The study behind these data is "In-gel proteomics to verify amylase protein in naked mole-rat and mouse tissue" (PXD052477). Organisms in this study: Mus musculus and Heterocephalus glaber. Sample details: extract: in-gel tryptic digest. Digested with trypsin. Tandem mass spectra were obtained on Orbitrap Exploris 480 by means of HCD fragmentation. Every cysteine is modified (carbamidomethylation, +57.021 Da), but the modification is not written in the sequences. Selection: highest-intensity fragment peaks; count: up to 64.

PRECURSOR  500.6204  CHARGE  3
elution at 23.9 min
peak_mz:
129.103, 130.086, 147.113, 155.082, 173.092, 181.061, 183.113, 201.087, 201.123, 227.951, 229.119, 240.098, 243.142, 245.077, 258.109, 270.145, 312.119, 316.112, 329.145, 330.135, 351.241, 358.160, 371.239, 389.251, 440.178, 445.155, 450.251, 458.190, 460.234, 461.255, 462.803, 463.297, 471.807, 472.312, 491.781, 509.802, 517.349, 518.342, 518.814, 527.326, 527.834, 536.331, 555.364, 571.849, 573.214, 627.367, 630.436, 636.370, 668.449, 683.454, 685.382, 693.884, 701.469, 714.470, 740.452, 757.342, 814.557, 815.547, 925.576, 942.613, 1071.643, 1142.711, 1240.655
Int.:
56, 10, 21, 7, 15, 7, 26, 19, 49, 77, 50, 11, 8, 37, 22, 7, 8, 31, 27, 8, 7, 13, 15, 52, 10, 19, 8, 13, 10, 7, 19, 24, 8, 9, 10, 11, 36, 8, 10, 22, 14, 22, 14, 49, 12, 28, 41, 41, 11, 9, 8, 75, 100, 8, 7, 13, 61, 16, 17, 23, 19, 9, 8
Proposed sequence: LDEAEQLALKGGKK - 50% or LDEAEQIALKGGKK - 50%
Mass alone cannot separate the I and L versions.
Observed mass: 1498.839 Da
Fragment assignments for the leading candidate:
m/z 147.113: y1
m/z 389.251: y4
m/z 517.349: y5
m/z 630.436: y6
m/z 701.469: y7
m/z 351.241: y7++
m/z 814.557: y8
m/z 942.613: y9
m/z 471.807: y9++
m/z 1071.643: y10
m/z 536.331: y10++
m/z 1142.711: y11
m/z 571.849: y11++
m/z 636.370: y12++
m/z 693.884: y13++
m/z 229.119: b2
m/z 358.160: b3
m/z 129.103: y1-H2O
m/z 130.086: y1-NH3
m/z 371.239: y4-H2O
m/z 925.576: y9-NH3
m/z 463.297: y9-NH3++
m/z 527.326: y10-H2O++
m/z 627.367: y12-H2O++
m/z 685.382: y13-NH3++
m/z 201.123: a2
m/z 173.092: internal-EA-CO
m/z 201.087: internal-EA
m/z 240.098: internal-EQ-H2O
m/z 245.077: internal-DE
m/z 258.109: internal-EQ
m/z 316.112: internal-DEA
m/z 329.145: internal-AEQ
m/z 445.155: internal-DEAE
m/z 458.190: internal-EAEQ
m/z 472.312: y9++ iso1